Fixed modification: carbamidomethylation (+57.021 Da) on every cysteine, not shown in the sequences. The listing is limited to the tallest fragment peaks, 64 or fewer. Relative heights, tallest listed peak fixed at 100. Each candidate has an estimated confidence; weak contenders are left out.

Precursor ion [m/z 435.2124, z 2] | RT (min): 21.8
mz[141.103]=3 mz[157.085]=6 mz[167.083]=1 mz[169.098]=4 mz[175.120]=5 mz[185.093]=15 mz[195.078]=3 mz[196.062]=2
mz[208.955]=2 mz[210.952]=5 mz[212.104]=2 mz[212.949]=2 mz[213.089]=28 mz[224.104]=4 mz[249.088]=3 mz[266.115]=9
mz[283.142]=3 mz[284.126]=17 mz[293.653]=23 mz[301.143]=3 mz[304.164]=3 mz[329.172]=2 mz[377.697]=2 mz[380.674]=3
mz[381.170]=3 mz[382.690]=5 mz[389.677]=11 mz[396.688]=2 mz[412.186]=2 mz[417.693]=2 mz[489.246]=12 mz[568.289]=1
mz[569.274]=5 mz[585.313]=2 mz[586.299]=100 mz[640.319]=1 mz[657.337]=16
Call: DPAPGQER - 99%
Intensity explained: 81%
Protein: X antigen family member 3 (XAGE3, Q8WTP9)
Protein positions: 45-52
Neutral mass: 868.410 Da
Assignments:
PA-28 internal: 141.103
PA internal: 169.098
y1: 175.120
a2: 185.093
b2-18: 195.078
b2: 213.089
b3-18: 266.115
PGQ internal: 283.142
b3: 284.126
y5^2: 293.653
y2: 304.164
y6^2: 329.172
y7^2: 377.697
PGQE internal: 412.186
y4: 489.246
y5-18: 568.289
y5-17: 569.274
y5: 586.299
y6: 657.337

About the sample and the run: This sample is of Homo sapiens origin. Protein cleavage by trypsin. Fragmentation mode: HCD.